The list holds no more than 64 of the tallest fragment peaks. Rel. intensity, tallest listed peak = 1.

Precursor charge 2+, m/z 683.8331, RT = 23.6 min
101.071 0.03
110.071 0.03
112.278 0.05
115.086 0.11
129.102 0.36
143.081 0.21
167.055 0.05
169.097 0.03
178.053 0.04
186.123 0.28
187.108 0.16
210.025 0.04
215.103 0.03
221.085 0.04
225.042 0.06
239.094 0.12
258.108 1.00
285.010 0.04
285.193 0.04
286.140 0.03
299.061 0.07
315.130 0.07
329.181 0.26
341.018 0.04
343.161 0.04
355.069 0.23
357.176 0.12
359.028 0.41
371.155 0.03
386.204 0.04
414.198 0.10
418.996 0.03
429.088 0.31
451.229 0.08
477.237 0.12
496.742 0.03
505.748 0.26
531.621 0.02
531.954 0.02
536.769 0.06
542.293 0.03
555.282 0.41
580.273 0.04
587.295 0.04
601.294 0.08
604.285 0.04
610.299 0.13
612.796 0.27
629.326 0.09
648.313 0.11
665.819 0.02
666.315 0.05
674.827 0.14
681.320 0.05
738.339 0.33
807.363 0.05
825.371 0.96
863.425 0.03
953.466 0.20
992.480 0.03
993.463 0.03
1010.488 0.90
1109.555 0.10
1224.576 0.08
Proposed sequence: AADVGKSGTEREF
Estimated confidence: 99%
Mods: none
Monoisotopic mass: 1365.6525 Da
Bond coverage: 12 of 12
Precursor neutral mass: 1365.652 Da
Annotated peaks: 115.09 a2 | 143.08 b2 | 186.12 int GK | 187.11 int DV-28 | 215.10 int DV | 258.11 b3 | 285.19 int VGK | 286.14 int ADV | 329.18 a4 | 343.16 int ADVG | 357.18 b4 | 386.20 a5 | 414.20 b5 | 451.23 y3 | 477.24 y8^2 | 496.74 y9-18^2 | 505.75 y9^2 | 536.77 b11^2 | 542.29 b6 | 555.28 y10^2 | 580.27 y4 | 601.29 b12^2 | 604.29 y11-17^2 | 612.80 y11^2 | 629.33 b7 | 648.31 y12^2 | 674.83 parent-18^2 | 681.32 y5 | 738.34 y6 | 807.36 y7-18 | 825.37 y7 | 953.47 y8 | 992.48 y9-18 | 993.46 y9-17 | 1010.49 y9 | 1109.56 y10 | 1224.58 y11

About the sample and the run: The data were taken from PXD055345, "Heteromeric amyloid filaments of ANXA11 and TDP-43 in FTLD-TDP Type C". Organism(s): Homo sapiens. Experimental condition: material: prefrontal cortex, sarkosyl-insoluble filament extract; clinical group: FTLD-TDP type C; extract: sarkosyl-insoluble, chymotrypsin digest; fraction: 2. Protease: chymotrypsin. Instrument: Q Exactive Plus, HCD.